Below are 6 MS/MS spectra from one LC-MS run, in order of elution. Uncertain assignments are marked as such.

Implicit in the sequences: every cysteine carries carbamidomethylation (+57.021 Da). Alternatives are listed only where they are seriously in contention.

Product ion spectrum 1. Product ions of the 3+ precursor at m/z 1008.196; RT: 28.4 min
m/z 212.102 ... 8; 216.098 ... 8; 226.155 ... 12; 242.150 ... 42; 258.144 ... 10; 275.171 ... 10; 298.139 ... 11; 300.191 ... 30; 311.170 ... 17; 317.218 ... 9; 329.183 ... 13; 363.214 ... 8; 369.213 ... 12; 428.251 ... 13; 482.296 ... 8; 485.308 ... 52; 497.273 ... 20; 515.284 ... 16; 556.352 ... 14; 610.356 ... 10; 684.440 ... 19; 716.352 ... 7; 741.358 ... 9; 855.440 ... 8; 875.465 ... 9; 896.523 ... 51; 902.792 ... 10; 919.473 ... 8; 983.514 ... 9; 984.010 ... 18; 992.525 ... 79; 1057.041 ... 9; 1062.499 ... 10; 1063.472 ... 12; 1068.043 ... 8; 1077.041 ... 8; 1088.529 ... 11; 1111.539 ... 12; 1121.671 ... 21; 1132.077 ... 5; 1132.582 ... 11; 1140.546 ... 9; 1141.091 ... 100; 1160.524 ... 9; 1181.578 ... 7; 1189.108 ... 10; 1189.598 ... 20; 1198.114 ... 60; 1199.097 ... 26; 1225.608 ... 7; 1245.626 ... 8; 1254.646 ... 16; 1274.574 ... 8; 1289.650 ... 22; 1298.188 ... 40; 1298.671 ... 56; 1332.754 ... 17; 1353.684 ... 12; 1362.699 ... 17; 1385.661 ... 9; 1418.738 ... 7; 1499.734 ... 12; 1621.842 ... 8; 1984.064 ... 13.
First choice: SVLQSINPAEPHKECPNPKPDKAPLQK 99%
Identified fragments:
m/z 212.102 ... 8 NP internal; 216.098 ... 8 QS internal; 226.155 ... 12 PK internal; 242.150 ... 42 LQ internal; 258.144 ... 10 y2-NH3; 275.171 ... 10 y2; 298.139 ... 11 PAE internal; 300.191 ... 30 b3; 311.170 ... 17 LQS-H2O internal; 317.218 ... 9 none; 329.183 ... 13 LQS internal; 363.214 ... 8 PHK internal; 369.213 ... 12 none; 428.251 ... 13 b4; 482.296 ... 8 none; 485.308 ... 52 y4; 497.273 ... 20 b5-H2O; 515.284 ... 16 b5; 556.352 ... 14 y5; 610.356 ... 10 b6-H2O; 684.440 ... 19 y6; 716.352 ... 7 none; 741.358 ... 9 none; 855.440 ... 8 none; 875.465 ... 9 y15++; 896.523 ... 51 y8; 902.792 ... 10 none; 919.473 ... 8 none; 983.514 ... 9 y17-H2O++; 984.010 ... 18 y17-NH3++; 992.525 ... 79 y17++; 1057.041 ... 9 y18++; 1062.499 ... 10 none; 1063.472 ... 12 none; 1068.043 ... 8 none; 1077.041 ... 8 none; 1088.529 ... 11 none; 1111.539 ... 12 none; 1121.671 ... 21 y10; 1132.077 ... 5 y20-H2O++; 1132.582 ... 11 y20-NH3++; 1140.546 ... 9 none; 1141.091 ... 100 y20++; 1160.524 ... 9 none; 1181.578 ... 7 none; 1189.108 ... 10 y21-H2O++; 1189.598 ... 20 y21-NH3++; 1198.114 ... 60 y21++; 1199.097 ... 26 none; 1225.608 ... 7 b22-NH3++; 1245.626 ... 8 none; 1254.646 ... 16 y22++; 1274.574 ... 8 none; 1289.650 ... 22 y23-NH3++; 1298.188 ... 40 y23++; 1298.671 ... 56 none; 1332.754 ... 17 y12; 1353.684 ... 12 y24-NH3++; 1362.699 ... 17 none; 1385.661 ... 9 none; 1418.738 ... 7 y25++; 1499.734 ... 12 none; 1621.842 ... 8 y14; 1984.064 ... 13 y17.

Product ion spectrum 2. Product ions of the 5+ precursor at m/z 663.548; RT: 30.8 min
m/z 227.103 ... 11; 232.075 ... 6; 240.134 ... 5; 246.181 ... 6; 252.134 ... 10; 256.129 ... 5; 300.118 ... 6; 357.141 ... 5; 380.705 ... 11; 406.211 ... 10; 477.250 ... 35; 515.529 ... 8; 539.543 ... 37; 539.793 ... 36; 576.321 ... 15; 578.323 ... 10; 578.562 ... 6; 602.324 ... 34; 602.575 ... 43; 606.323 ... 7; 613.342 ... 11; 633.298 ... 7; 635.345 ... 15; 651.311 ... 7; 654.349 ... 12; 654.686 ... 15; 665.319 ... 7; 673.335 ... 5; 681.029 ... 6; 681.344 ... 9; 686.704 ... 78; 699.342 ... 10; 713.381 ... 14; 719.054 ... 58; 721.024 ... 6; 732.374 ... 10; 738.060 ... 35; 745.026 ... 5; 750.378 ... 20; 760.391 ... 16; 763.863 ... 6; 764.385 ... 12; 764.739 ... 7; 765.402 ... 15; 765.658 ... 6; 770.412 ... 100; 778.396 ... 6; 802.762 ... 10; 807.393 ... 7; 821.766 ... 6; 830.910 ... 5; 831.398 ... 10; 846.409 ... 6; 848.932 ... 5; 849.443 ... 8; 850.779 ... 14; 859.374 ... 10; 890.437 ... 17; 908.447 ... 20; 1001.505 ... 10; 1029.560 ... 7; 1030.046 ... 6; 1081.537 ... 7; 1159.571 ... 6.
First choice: TGPPGPSGISGPPGPPGPAGKEGLRGPRGDQGPVGR 90%
Identified fragments:
m/z 227.103 ... 11 none; 232.075 ... 6 none; 240.134 ... 5 none; 246.181 ... 6 none; 252.134 ... 10 GPP internal; 256.129 ... 5 b3; 300.118 ... 6 none; 357.141 ... 5 none; 380.705 ... 11 none; 406.211 ... 10 PGPPG internal; 477.250 ... 35 none; 515.529 ... 8 none; 539.543 ... 37 none; 539.793 ... 36 none; 576.321 ... 15 none; 578.323 ... 10 none; 578.562 ... 6 none; 602.324 ... 34 none; 602.575 ... 43 none; 606.323 ... 7 none; 613.342 ... 11 y6; 633.298 ... 7 b8-H2O; 635.345 ... 15 y19+++; 651.311 ... 7 b8; 654.349 ... 12 y20+++; 654.686 ... 15 y20+++ 13C; 665.319 ... 7 none; 673.335 ... 5 none; 681.029 ... 6 none; 681.344 ... 9 none; 686.704 ... 78 y21+++; 699.342 ... 10 none; 713.381 ... 14 none; 719.054 ... 58 y22+++; 721.024 ... 6 none; 732.374 ... 10 none; 738.060 ... 35 y23+++; 745.026 ... 5 none; 750.378 ... 20 none; 760.391 ... 16 none; 763.863 ... 6 none; 764.385 ... 12 none; 764.739 ... 7 none; 765.402 ... 15 none; 765.658 ... 6 none; 770.412 ... 100 y24+++; 778.396 ... 6 none; 802.762 ... 10 y25+++; 807.393 ... 7 none; 821.766 ... 6 y26+++; 830.910 ... 5 none; 831.398 ... 10 none; 846.409 ... 6 none; 848.932 ... 5 none; 849.443 ... 8 none; 850.779 ... 14 y27+++; 859.374 ... 10 none; 890.437 ... 17 b11-H2O; 908.447 ... 20 b11; 1001.505 ... 10 none; 1029.560 ... 7 y21++; 1030.046 ... 6 none; 1081.537 ... 7 none; 1159.571 ... 6 b14.

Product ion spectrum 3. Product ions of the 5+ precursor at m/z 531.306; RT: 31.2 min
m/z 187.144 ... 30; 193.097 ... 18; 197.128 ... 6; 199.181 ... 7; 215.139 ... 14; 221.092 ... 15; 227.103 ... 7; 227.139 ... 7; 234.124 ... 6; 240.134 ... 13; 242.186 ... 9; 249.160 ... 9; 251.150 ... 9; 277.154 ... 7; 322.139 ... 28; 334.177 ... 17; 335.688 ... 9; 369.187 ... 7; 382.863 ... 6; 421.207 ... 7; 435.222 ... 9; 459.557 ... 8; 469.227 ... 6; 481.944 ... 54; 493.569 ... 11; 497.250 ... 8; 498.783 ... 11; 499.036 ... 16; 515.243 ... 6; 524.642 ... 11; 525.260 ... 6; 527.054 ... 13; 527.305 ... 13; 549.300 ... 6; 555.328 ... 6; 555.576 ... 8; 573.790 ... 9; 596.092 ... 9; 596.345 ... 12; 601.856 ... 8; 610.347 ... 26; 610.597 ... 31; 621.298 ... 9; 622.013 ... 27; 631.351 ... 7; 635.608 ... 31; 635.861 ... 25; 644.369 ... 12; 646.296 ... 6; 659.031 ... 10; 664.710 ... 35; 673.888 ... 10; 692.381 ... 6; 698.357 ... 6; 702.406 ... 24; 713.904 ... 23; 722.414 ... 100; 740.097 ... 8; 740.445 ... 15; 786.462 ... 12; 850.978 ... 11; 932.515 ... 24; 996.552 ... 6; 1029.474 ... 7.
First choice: ITGYIIKYEKPGSPPREVVPRPR 90%
Identified fragments:
m/z 187.144 ... 30 a2; 193.097 ... 18 GY-CO internal; 197.128 ... 6 b2-H2O; 199.181 ... 7 none; 215.139 ... 14 b2; 221.092 ... 15 GY internal; 227.103 ... 7 none; 227.139 ... 7 none; 234.124 ... 6 none; 240.134 ... 13 none; 242.186 ... 9 IK internal; 249.160 ... 9 YI-CO internal; 251.150 ... 9 none; 277.154 ... 7 YI internal; 322.139 ... 28 TGY internal; 334.177 ... 17 GYI internal; 335.688 ... 9 none; 369.187 ... 7 none; 382.863 ... 6 none; 421.207 ... 7 KYE internal; 435.222 ... 9 b4; 459.557 ... 8 none; 469.227 ... 6 none; 481.944 ... 54 y13+++; 493.569 ... 11 none; 497.250 ... 8 none; 498.783 ... 11 none; 499.036 ... 16 none; 515.243 ... 6 none; 524.642 ... 11 y14+++; 525.260 ... 6 none; 527.054 ... 13 none; 527.305 ... 13 none; 549.300 ... 6 KYEK internal; 555.328 ... 6 none; 555.576 ... 8 none; 573.790 ... 9 none; 596.092 ... 9 none; 596.345 ... 12 b10-H2O++; 601.856 ... 8 y10++; 610.347 ... 26 none; 610.597 ... 31 none; 621.298 ... 9 none; 622.013 ... 27 y16+++; 631.351 ... 7 none; 635.608 ... 31 none; 635.861 ... 25 none; 644.369 ... 12 none; 646.296 ... 6 none; 659.031 ... 10 none; 664.710 ... 35 y17+++; 673.888 ... 10 y12++; 692.381 ... 6 none; 698.357 ... 6 none; 702.406 ... 24 y18+++; 713.904 ... 23 y13-NH3++; 722.414 ... 100 y13++; 740.097 ... 8 y19+++; 740.445 ... 15 none; 786.462 ... 12 y14++; 850.978 ... 11 y15++; 932.515 ... 24 y16++; 996.552 ... 6 y17++; 1029.474 ... 7 none.

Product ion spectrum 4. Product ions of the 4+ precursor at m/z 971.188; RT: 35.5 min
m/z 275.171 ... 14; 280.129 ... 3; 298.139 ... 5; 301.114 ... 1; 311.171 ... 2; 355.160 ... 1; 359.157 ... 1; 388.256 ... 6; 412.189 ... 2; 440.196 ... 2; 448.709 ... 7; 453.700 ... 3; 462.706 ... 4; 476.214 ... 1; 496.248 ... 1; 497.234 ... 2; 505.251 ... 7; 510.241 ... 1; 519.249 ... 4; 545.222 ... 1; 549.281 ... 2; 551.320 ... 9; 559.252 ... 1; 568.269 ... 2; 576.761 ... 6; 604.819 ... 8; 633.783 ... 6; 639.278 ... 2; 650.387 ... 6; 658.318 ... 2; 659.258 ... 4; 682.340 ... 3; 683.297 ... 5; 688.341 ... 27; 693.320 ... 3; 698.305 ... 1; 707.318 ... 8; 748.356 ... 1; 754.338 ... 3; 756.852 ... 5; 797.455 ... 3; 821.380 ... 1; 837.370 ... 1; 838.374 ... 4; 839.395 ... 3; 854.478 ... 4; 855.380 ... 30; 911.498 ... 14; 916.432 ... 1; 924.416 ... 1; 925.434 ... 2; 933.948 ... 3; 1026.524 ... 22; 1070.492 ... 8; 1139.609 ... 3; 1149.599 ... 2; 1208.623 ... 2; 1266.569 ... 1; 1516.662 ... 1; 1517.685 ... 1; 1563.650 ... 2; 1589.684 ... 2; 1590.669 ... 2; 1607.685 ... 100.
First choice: IECVSAETTEDCIAKIMNGEADAM[Oxidation]SLDGGFVYIAGK 45%; alternatively IECVSAETTEDCIAKIM[Oxidation]NGEADAMSLDGGFVYIAGK 40%
Identified fragments for the leading candidate:
m/z 275.171 ... 14 y3; 280.129 ... 3 none; 298.139 ... 5 none; 301.114 ... 1 NGE internal; 311.171 ... 2 none; 355.160 ... 1 none; 359.157 ... 1 none; 388.256 ... 6 y4; 412.189 ... 2 none; 440.196 ... 2 none; 448.709 ... 7 none; 453.700 ... 3 none; 462.706 ... 4 none; 476.214 ... 1 none; 496.248 ... 1 none; 497.234 ... 2 none; 505.251 ... 7 y10-NH3++; 510.241 ... 1 none; 519.249 ... 4 none; 545.222 ... 1 none; 549.281 ... 2 none; 551.320 ... 9 y5; 559.252 ... 1 none; 568.269 ... 2 none; 576.761 ... 6 none; 604.819 ... 8 y12-H2O++; 633.783 ... 6 none; 639.278 ... 2 none; 650.387 ... 6 y6; 658.318 ... 2 none; 659.258 ... 4 none; 682.340 ... 3 none; 683.297 ... 5 none; 688.341 ... 27 none; 693.320 ... 3 none; 698.305 ... 1 none; 707.318 ... 8 none; 748.356 ... 1 none; 754.338 ... 3 none; 756.852 ... 5 none; 797.455 ... 3 y7; 821.380 ... 1 none; 837.370 ... 1 none; 838.374 ... 4 none; 839.395 ... 3 none; 854.478 ... 4 y8; 855.380 ... 30 none; 911.498 ... 14 y9; 916.432 ... 1 none; 924.416 ... 1 none; 925.434 ... 2 none; 933.948 ... 3 none; 1026.524 ... 22 y10; 1070.492 ... 8 none; 1139.609 ... 3 y11; 1149.599 ... 2 none; 1208.623 ... 2 y12-H2O; 1266.569 ... 1 none; 1516.662 ... 1 none; 1517.685 ... 1 none; 1563.650 ... 2 none; 1589.684 ... 2 none; 1590.669 ... 2 none; 1607.685 ... 100 b30-H2O++.

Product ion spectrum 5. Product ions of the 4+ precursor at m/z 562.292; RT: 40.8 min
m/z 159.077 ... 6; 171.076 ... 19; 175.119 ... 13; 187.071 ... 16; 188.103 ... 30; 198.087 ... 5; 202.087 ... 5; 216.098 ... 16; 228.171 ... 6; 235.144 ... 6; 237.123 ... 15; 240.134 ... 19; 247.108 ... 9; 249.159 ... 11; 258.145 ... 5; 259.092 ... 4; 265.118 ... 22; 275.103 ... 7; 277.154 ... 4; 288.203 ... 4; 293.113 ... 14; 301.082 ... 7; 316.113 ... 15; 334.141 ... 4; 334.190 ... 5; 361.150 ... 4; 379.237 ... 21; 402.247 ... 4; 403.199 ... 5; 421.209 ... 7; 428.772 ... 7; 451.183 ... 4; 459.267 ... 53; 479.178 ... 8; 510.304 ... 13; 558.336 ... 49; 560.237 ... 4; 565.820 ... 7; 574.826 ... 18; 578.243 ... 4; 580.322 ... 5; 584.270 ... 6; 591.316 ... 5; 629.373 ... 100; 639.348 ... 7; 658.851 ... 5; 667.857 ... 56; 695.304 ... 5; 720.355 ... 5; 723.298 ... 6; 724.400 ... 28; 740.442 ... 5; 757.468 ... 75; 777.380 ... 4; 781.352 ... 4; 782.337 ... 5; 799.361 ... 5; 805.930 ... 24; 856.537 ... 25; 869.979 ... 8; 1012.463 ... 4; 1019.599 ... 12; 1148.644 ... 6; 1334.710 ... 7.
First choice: NTYEKYLGEEYVKAVGNLR 99%
Identified fragments:
m/z 159.077 ... 6 GE-CO internal; 171.076 ... 19 none; 175.119 ... 13 y1; 187.071 ... 16 GE internal; 188.103 ... 30 a2; 198.087 ... 5 b2-H2O; 202.087 ... 5 none; 216.098 ... 16 b2; 228.171 ... 6 VK internal; 235.144 ... 6 none; 237.123 ... 15 TY-CO internal; 240.134 ... 19 EK-H2O internal; 247.108 ... 9 TY-H2O internal; 249.159 ... 11 YL-CO internal; 258.145 ... 5 EK internal; 259.092 ... 4 EE internal; 265.118 ... 22 TY internal; 275.103 ... 7 YE-H2O internal; 277.154 ... 4 YL internal; 288.203 ... 4 y2; 293.113 ... 14 YE internal; 301.082 ... 7 none; 316.113 ... 15 GEE internal; 334.141 ... 4 none; 334.190 ... 5 none; 361.150 ... 4 b3-H2O; 379.237 ... 21 y7++; 402.247 ... 4 y3; 403.199 ... 5 YEK-H2O internal; 421.209 ... 7 YEK internal; 428.772 ... 7 y8++; 451.183 ... 4 none; 459.267 ... 53 y4; 479.178 ... 8 GEEY internal; 510.304 ... 13 y9++; 558.336 ... 49 y5; 560.237 ... 4 none; 565.820 ... 7 y10-H2O++; 574.826 ... 18 y10++; 578.243 ... 4 none; 580.322 ... 5 y15+++; 584.270 ... 6 YEKY internal; 591.316 ... 5 none; 629.373 ... 100 y6; 639.348 ... 7 y11++; 658.851 ... 5 y12-H2O++; 667.857 ... 56 y12++; 695.304 ... 5 none; 720.355 ... 5 none; 723.298 ... 6 none; 724.400 ... 28 y13++; 740.442 ... 5 y7-NH3; 757.468 ... 75 y7; 777.380 ... 4 none; 781.352 ... 4 b6-H2O; 782.337 ... 5 b6-NH3; 799.361 ... 5 b6; 805.930 ... 24 y14++; 856.537 ... 25 y8; 869.979 ... 8 y15++; 1012.463 ... 4 none; 1019.599 ... 12 y9; 1148.644 ... 6 y10; 1334.710 ... 7 y12.

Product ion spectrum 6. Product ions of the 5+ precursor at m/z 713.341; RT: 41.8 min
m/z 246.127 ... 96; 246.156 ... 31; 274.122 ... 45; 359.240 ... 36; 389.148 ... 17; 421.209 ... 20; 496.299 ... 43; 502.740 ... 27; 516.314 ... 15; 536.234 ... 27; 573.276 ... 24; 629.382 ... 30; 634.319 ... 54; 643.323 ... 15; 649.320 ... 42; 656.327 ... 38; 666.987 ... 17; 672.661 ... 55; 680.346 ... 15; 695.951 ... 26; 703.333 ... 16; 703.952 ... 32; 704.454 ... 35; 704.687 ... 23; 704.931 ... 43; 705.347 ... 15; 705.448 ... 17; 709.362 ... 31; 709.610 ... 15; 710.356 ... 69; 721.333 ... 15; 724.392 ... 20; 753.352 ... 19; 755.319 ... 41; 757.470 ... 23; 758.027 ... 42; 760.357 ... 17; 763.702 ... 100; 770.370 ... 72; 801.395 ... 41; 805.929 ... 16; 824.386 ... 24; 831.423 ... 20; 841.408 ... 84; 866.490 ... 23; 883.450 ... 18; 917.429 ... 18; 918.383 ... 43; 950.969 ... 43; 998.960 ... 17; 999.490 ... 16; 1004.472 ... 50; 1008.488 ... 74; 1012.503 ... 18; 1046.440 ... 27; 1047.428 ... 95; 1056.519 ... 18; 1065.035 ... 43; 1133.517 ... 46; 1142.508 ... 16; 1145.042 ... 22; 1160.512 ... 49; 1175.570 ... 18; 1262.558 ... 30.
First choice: [Acetyl]-NLNEKDYELLCLDGTRKPVEEYANCHLAR 90%
Identified fragments:
m/z 246.127 ... 96 LC-CO internal; 246.156 ... 31 y2; 274.122 ... 45 LC internal; 359.240 ... 36 y3; 389.148 ... 17 CLD internal; 421.209 ... 20 y7++; 496.299 ... 43 y4; 502.740 ... 27 y8++; 516.314 ... 15 none; 536.234 ... 27 EKDY internal; 573.276 ... 24 none; 629.382 ... 30 none; 634.319 ... 54 y16+++; 643.323 ... 15 none; 649.320 ... 42 none; 656.327 ... 38 y5; 666.987 ... 17 none; 672.661 ... 55 y17+++; 680.346 ... 15 none; 695.951 ... 26 none; 703.333 ... 16 none; 703.952 ... 32 none; 704.454 ... 35 none; 704.687 ... 23 none; 704.931 ... 43 none; 705.347 ... 15 none; 705.448 ... 17 none; 709.362 ... 31 none; 709.610 ... 15 none; 710.356 ... 69 y18+++; 721.333 ... 15 y12-NH3++; 724.392 ... 20 none; 753.352 ... 19 y6-NH3; 755.319 ... 41 none; 757.470 ... 23 none; 758.027 ... 42 none; 760.357 ... 17 none; 763.702 ... 100 y19+++; 770.370 ... 72 y6; 801.395 ... 41 y20+++; 805.929 ... 16 none; 824.386 ... 24 y7-NH3; 831.423 ... 20 none; 841.408 ... 84 y7; 866.490 ... 23 none; 883.450 ... 18 none; 917.429 ... 18 none; 918.383 ... 43 none; 950.969 ... 43 y16++; 998.960 ... 17 none; 999.490 ... 16 y17-H2O++; 1004.472 ... 50 y8; 1008.488 ... 74 y17++; 1012.503 ... 18 none; 1046.440 ... 27 none; 1047.428 ... 95 none; 1056.519 ... 18 y18-NH3++; 1065.035 ... 43 y18++; 1133.517 ... 46 y9; 1142.508 ... 16 none; 1145.042 ... 22 y19++; 1160.512 ... 49 none; 1175.570 ... 18 none; 1262.558 ... 30 y10.

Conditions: Derived from Homo sapiens. Recorded for this sample: strain: primary adipose-derived stem cells; medium: StemPro E8 serum- and albumin-free medium; time: 24 h preconditioning; method: nanoUPLC C18 reversed phase, Q Exactive Plus, positive mode, label-free. Digestion was done with trypsin. The spectra were recorded with HCD fragmentation.